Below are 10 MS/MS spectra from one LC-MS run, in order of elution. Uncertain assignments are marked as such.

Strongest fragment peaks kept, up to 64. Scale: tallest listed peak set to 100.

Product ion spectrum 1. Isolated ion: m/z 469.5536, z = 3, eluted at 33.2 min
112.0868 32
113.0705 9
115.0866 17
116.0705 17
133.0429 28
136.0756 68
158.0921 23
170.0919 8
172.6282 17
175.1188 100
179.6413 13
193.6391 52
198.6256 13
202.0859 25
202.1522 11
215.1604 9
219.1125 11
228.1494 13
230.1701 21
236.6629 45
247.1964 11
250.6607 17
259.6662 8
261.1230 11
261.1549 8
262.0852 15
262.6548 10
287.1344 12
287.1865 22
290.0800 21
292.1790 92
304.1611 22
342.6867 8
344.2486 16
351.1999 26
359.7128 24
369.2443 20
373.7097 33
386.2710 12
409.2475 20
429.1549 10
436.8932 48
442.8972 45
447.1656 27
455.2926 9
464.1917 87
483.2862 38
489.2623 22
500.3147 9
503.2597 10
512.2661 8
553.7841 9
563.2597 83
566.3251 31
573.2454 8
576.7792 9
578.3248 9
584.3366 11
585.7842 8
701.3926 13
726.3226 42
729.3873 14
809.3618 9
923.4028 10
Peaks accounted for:
imm(R-NH3)	112.0868
imm(C(cam))	133.0429
imm(Y)	136.0756
y1-NH3	158.0921
y1	175.1188
b1++	193.6391
tag ion	230.1701
b2++	250.6607
internal-C(+57.02)E-CO	262.0852
y2-NH3	287.1344
internal-C(+57.02)E	290.0800
b3-H3PO4++	292.1790
y2	304.1611
b4-H3PO4++	373.7097
b1	386.2710
precursor-H3PO4+++	436.8932
y3-NH3	447.1656
y3	464.1917
b2-NH3	483.2862
b2	500.3147
b6-H3PO4++	503.2597
y4	563.2597
y5	726.3226
y6-H3PO4	809.3618
y7-H3PO4	923.4028
Candidates, best first:
#1 (+229.16)-RNT(+79.97)YVC(+57.02)ER, probability 0.99
Molecular formula: C52[13C]4H93N17[15N]O20PS; Theoretical neutral mass: 1405.6376 Da; Error: +0.9 ppm; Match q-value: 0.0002; Precursor neutral mass: 1405.639 Da; Order not fixed by the main ion series: none

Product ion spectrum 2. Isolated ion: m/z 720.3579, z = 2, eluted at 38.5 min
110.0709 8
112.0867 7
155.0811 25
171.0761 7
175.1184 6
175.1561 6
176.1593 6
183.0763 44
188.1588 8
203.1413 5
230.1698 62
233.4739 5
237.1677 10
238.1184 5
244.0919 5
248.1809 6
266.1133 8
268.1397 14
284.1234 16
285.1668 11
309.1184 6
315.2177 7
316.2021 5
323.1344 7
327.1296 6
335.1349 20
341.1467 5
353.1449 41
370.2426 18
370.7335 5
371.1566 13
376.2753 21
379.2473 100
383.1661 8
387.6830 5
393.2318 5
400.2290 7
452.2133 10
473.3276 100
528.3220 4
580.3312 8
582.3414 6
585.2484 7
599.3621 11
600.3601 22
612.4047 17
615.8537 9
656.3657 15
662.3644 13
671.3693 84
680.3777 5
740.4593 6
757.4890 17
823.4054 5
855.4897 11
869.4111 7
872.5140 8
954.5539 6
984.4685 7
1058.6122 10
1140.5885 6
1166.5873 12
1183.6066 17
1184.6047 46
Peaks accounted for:
imm(R-NH3)	112.0867
b2-H3PO4	183.0763
tag ion	230.1698
b3-H3PO4	284.1234
b4-H3PO4	371.1566
y1	376.2753
y2	473.3276
y8++	580.3312
b6-H3PO4	585.2484
y3-NH3	612.4047
y9++	615.8537
precursor-H3PO4++	671.3693
y4-NH3	740.4593
y4	757.4890
y5-NH3	855.4897
b8-H3PO4	869.4111
y5	872.5140
y6-NH3	954.5539
y7	1058.6122
Candidates, best first:
#1 (+42.01)-S(+79.97)ATSVDQRPK(+229.16), probability 0.98
Molecular formula: C54[13C]4H100N16[15N]O23P; Theoretical neutral mass: 1438.7020 Da; Error: -0.5 ppm; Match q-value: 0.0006; Precursor neutral mass: 1438.701 Da; Order not fixed by the main ion series: S4-V5, Q7-R8

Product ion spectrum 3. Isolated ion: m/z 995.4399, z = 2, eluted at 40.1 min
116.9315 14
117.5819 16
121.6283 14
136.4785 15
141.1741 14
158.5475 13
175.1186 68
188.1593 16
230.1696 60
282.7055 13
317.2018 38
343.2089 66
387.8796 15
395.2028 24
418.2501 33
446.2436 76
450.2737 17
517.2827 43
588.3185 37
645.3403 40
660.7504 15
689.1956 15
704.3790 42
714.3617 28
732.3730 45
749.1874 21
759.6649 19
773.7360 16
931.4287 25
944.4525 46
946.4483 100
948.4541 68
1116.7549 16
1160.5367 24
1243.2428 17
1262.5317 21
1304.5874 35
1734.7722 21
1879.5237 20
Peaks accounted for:
y1	175.1186
tag ion	230.1696
b1	317.2018
y3	343.2089
a2	418.2501
b2	446.2436
b3	517.2827
b4	588.3185
b5	645.3403
a6	704.3790
b6-H2O	714.3617
b6	732.3730
b8	944.4525
precursor-H3PO4++	946.4483
y9-H3PO4	948.4541
y11-H3PO4	1160.5367
y13-H3PO4	1304.5874
Candidates, best first:
#1 (+229.16)-SEAAGSPDQGSTYS(+79.97)PAR, probability 0.75
#2 (+229.16)-SEAAGSPDQGS(+79.97)TYSPAR, probability 0.15
#3 (+229.16)-SEAAGSPDQGST(+79.97)YSPAR, probability 0.05
Precursor neutral mass: 1988.865 Da

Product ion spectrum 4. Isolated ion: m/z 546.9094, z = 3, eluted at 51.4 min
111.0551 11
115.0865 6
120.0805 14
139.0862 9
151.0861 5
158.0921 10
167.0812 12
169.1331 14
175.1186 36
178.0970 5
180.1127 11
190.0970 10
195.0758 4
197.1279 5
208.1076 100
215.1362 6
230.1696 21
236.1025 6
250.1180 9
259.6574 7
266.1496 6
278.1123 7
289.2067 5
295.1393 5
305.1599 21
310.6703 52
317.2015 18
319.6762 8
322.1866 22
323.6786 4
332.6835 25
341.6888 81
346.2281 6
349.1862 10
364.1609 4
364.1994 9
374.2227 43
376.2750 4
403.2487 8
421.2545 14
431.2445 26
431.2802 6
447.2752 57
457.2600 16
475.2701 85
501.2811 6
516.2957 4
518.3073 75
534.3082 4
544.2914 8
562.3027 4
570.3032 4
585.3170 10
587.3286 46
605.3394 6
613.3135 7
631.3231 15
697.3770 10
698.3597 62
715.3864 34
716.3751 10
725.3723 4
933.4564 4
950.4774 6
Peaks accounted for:
imm(F)	120.0805
y1-NH3	158.0921
internal-PV-CO	169.1331
y1	175.1186
internal-PV	197.1279
tag ion	230.1696
y4++	259.6574
a1	289.2067
y2-NH3	305.1599
b1	317.2015
y2	322.1866
a2	346.2281
b2	374.2227
y3	421.2545
a3	447.2752
b3-H2O	457.2600
b3	475.2701
y4-NH3	501.2811
y4	518.3073
a4	534.3082
b4-H2O	544.2914
b4	562.3027
y5-H3PO4	587.3286
b5-H3PO4	631.3231
y6-H3PO4	715.3864
Candidates, best first:
#1 (+229.16)-SGTSS(+79.97)PQS(+79.97)PVFR, probability 0.98
Molecular formula: C61[13C]4H106N17[15N]O27P2; Theoretical neutral mass: 1637.7055 Da; Error: +0.6 ppm; Precursor neutral mass: 1637.706 Da; Order not fixed by the main ion series: S5-S8

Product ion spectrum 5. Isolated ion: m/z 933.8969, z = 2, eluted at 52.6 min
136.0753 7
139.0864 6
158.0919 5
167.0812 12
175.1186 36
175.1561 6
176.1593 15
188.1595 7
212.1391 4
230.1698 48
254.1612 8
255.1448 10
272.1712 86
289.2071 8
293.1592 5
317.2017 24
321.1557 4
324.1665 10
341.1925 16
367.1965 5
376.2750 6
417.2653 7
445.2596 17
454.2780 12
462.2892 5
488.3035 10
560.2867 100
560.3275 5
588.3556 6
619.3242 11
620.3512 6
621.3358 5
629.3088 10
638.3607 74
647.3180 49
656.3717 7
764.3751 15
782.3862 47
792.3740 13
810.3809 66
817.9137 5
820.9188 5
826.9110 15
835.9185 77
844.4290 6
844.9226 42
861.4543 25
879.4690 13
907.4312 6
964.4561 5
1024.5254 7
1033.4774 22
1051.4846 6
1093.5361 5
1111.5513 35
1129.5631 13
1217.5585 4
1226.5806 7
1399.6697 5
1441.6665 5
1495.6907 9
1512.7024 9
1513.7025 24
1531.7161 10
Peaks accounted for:
imm(Y)	136.0753
y1-NH3	158.0919
y1	175.1186
tag ion	230.1698
y2-H2O	254.1612
y2-NH3	255.1448
y2	272.1712
a1	289.2071
b1	317.2017
y3-H3PO4	341.1925
a2	417.2653
b2	445.2596
y4-H3PO4	454.2780
b3	560.2867
a4	619.3242
b4-H2O	629.3088
y6-H3PO4	638.3607
b4	647.3180
a5	782.3862
b5-H2O	792.3740
b5	810.3809
b6	907.4312
b7	964.4561
b8-H3PO4	1033.4774
b10-H3PO4	1217.5585
Candidates, best first:
#1 (+229.16)-SQDSYPGS(+79.97)PSLS(+79.97)PR, probability 0.85
#2 (+229.16)-SQDSYPGSPS(+79.97)LS(+79.97)PR, probability 0.10
Molecular formula: C70[13C]4H118N19[15N]O32P2; Theoretical neutral mass: 1865.7801 Da; Error: -0.4 ppm; Precursor neutral mass: 1865.779 Da; Order not fixed by the main ion series: S8-S12

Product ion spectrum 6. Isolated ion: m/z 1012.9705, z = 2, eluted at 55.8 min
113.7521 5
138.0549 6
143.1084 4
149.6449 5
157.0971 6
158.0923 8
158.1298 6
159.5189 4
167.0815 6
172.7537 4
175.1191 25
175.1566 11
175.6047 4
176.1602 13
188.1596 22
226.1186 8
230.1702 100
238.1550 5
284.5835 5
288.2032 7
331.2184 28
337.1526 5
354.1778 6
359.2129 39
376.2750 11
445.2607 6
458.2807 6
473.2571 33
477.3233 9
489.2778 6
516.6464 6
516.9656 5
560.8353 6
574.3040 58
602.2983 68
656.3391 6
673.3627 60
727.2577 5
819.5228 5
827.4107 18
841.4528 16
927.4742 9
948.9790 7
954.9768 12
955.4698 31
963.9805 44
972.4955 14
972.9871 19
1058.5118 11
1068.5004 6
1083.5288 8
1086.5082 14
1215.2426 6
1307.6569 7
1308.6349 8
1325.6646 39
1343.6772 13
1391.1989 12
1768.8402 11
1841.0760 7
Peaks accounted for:
y1-NH3	158.0923
y1	175.1191
internal-PQ	226.1186
tag ion	230.1702
y2	288.2032
a1	331.2184
internal-PQQ	354.1778
b1	359.2129
a2	445.2607
b2	473.2571
y4	489.2778
a3	574.3040
b3	602.2983
y6-NH3	656.3391
y6	673.3627
b5	827.4107
y8-H3PO4	841.4528
a6	927.4742
b6	955.4698
precursor-H3PO4++	963.9805
y9-H3PO4	972.4955
a7	1058.5118
b7-H2O	1068.5004
b7	1086.5082
y12-H3PO4	1325.6646
Candidates, best first:
#1 (+229.16)-ENEPQQMVS(+79.97)PSNSLR, probability 0.99
Molecular formula: C77[13C]4H135N23[15N]O32PS; Theoretical neutral mass: 2023.9237 Da; Error: +1.4 ppm; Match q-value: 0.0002; Precursor neutral mass: 2023.926 Da; Order not fixed by the main ion series: P4-Q5, V8-S9, P10-S11, N12-S13

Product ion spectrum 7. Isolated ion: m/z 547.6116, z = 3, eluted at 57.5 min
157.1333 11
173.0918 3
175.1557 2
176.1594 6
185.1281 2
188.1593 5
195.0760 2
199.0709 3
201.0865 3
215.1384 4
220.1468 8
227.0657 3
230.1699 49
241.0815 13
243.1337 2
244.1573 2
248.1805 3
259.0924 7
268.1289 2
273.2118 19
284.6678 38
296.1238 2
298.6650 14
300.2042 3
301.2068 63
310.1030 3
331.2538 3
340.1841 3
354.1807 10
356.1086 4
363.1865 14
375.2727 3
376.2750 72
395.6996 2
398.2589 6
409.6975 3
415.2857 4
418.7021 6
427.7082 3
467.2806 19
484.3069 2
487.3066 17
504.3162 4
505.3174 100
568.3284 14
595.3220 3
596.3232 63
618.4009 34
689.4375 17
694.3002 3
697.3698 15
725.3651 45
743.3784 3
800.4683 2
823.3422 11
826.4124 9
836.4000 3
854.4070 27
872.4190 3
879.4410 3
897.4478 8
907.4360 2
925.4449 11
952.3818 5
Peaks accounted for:
internal-AL-CO	157.1333
internal-EA-CO	173.0918
internal-AL	185.1281
internal-EA	201.0865
internal-LE-CO	215.1384
tag ion	230.1699
internal-EE-H2O	241.0815
internal-LE	243.1337
y2-H2O++	244.1573
internal-EE	259.0924
a1	273.2118
b1	301.2068
y1	376.2750
b2	398.2589
b3-H3PO4	467.2806
y2-H2O	487.3066
y2	505.3174
b4-H3PO4	596.3232
y3	618.4009
y4	689.4375
b4	694.3002
b5-H3PO4	725.3651
y5-H2O	800.4683
b5	823.3422
b6-H3PO4	854.4070
b7-H3PO4	925.4449
b6	952.3818
Candidates, best first:
#1 (+229.16)-APS(+79.97)EEEALEK(+229.16), probability 0.99
Molecular formula: C62[13C]8H116N13[15N]2O27P; Theoretical neutral mass: 1639.8112 Da; Error: +1.1 ppm; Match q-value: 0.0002; Precursor neutral mass: 1639.813 Da; Order not fixed by the main ion series: S3-E4

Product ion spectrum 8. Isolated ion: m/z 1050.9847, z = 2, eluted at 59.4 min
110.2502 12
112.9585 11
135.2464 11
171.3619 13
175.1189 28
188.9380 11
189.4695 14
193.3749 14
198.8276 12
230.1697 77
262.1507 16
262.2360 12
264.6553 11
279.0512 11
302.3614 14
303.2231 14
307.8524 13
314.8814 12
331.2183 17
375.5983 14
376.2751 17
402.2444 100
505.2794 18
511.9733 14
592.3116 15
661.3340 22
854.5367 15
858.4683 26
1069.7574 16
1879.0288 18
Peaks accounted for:
y1	175.1189
tag ion	230.1697
a1	303.2231
b1	331.2183
y4	402.2444
b3	505.2794
b4	592.3116
b5-H3PO4	661.3340
y8	858.4683
Candidates, best first:
#1 (+229.16)-TSSSS(+79.97)PANSDVEIDGIGR, probability 0.80
#2 (+229.16)-TSSSSPANS(+79.97)DVEIDGIGR, probability 0.10
#3 anything else, probability 0.10
Precursor neutral mass: 2099.955 Da

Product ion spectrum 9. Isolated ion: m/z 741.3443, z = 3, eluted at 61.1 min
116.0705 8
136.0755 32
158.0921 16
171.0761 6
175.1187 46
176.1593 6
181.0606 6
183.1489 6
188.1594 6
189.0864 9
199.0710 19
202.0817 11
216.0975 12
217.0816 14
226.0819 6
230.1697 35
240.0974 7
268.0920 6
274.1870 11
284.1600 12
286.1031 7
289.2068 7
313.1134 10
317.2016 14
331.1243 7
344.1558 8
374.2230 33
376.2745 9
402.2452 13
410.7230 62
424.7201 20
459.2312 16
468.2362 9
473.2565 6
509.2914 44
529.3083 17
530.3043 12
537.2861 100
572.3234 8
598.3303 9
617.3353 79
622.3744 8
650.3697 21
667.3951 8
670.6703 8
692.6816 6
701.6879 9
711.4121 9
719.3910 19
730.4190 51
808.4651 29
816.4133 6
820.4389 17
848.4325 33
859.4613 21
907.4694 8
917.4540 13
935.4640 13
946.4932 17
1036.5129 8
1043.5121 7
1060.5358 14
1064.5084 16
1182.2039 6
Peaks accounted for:
imm(Y)	136.0755
y1-NH3	158.0921
y1	175.1187
internal-ES-CO	189.0864
internal-ES-H2O	199.0710
internal-NS	202.0817
internal-SQ	216.0975
internal-ES	217.0816
tag ion	230.1697
y2	274.1870
a1	289.2068
internal-SEN-H2O	313.1134
b1	317.2016
internal-SEN	331.1243
internal-SQQ	344.1558
b2	374.2230
y3	402.2452
a3	509.2914
y4	530.3043
b3	537.2861
y5	617.3353
a4	622.3744
b4	650.3697
b5-H3PO4	719.3910
y6	730.4190
b6-H3PO4	848.4325
y7	859.4613
b7-H3PO4	935.4640
y8	946.4932
y9-NH3	1043.5121
y9	1060.5358
b8-H3PO4	1064.5084
Candidates, best first:
#1 (+229.16)-SGYIS(+79.97)ESENSEISQQVR, probability 0.95
Molecular formula: C86[13C]4H146N24[15N]O38P; Theoretical neutral mass: 2221.0103 Da; Error: +0.4 ppm; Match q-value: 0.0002; Precursor neutral mass: 2221.011 Da; Order not fixed by the main ion series: S5-E8

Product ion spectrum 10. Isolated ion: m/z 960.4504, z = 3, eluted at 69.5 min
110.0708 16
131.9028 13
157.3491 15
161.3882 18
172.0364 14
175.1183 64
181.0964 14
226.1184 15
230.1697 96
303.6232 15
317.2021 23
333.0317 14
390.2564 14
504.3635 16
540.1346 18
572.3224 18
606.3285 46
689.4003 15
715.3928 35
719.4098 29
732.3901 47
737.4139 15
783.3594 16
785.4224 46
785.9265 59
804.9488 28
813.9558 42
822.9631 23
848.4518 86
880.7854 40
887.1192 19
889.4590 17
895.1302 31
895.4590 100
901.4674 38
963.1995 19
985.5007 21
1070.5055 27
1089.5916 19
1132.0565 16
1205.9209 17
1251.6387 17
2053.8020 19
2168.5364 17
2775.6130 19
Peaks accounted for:
y1	175.1183
tag ion	230.1697
b1	317.2021
a2	390.2564
b4	606.3285
b11++	715.3928
b5	719.4098
y6	732.3901
b13-H3PO4++	785.4224
b13-H3PO4++ isotope	785.9265
b6	848.4518
b8	1089.5916
Candidates, best first:
#1 (+229.16)-STSTLEIQPSRAS(+79.97)PTS(+79.97)DIESVER, probability 0.40
#2 (+229.16)-STSTLEIQPSRAS(+79.97)PT(+79.97)SDIESVER, probability 0.35
#3 (+229.16)-STSTLEIQPSRAS(+79.97)PTSDIES(+79.97)VER, probability 0.10
#4 anything else, probability 0.15
Precursor neutral mass: 2878.329 Da

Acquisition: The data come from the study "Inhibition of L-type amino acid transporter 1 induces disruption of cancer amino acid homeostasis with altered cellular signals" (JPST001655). Source organism: Homo sapiens. Tryptic phosphopeptides enriched by Fe(III)-IMAC, TMT 10-plex labeled, mixed, high pH C18 fractionated; nano LC-MS/MS on Q Exactive, MS2-based TMT quantitation. Recorded for this sample: material: biliary tract cancer cells; strain: KKU-100; time: 30 min; extract: Fe(III)-IMAC phosphopeptide enrichment. Protein digestion was performed with trypsin. Source instrument: Q Exactive.